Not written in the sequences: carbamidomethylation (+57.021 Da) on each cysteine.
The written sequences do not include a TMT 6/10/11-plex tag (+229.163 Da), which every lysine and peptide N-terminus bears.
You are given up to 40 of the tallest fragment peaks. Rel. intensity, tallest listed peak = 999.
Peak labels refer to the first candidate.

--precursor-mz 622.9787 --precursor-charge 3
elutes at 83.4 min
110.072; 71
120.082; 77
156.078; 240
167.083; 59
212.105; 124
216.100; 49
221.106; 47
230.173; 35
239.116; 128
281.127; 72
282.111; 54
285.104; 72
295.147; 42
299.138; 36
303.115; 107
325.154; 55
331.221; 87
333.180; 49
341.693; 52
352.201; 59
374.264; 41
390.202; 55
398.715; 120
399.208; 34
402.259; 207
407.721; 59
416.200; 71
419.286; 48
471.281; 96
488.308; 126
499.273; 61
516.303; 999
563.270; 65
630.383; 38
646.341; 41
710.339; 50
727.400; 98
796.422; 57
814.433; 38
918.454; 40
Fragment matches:
516.30  b3
156.08  y1
402.26  b2
239.12  y2-CH4SO
488.31  a3
212.11  NP internal
303.12  y2
727.40  b5
331.22  b1
120.08  F immonium
281.13  PNS-H2O internal
285.10  y2-H2O
110.07  H immonium
416.20  y3
563.27  y4
499.27  b3-NH3
352.20  y3-CH4SO
796.42  b6-H2O
710.34  y5
216.10  SQ internal
295.15  FF internal
374.26  a2
646.34  y5-CH4SO
918.45  y8-CH4SO
814.43  b6
299.14  PNS internal
230.17  intact tag
Top hit: TANPNSAGSQFFLM(+15.99)H [very high, 99%]
Modifications: oxidation on M14 | Elemental formula: C79[13C]4H124N21[15N]O25S | Bond coverage: 10 of 14 | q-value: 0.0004 | From protein: Peptidyl-prolyl cis-trans isomerase (Dhaf_2997, B8FYU7) | Neutral mass: 1865.914 Da | Residues whose order the peaks leave open: P4-N5, A7-Q10

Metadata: Organism(s): Desulfitobacterium hafniense DCB-2. The sample: strain: DCB-2; material: cells; extract: OFF-Gel peptide fraction; fraction: 10. Enzymatic digestion was performed using trypsin. Acquisition details: instrument Orbitrap Fusion Lumos, fragmentation HCD.